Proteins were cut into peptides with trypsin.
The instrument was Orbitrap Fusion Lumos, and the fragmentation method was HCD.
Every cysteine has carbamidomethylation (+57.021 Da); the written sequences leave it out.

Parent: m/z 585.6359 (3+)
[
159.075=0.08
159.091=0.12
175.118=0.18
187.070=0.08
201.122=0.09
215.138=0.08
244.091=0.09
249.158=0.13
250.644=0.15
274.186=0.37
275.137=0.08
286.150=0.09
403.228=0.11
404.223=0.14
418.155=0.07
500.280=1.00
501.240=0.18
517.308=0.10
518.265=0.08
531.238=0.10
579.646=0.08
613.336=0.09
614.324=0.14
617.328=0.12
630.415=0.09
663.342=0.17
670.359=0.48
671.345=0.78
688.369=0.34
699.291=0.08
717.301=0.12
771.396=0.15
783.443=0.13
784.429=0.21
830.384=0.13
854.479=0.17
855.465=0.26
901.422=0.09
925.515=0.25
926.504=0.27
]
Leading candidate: unknown
Precursor neutral mass: 1753.886 Da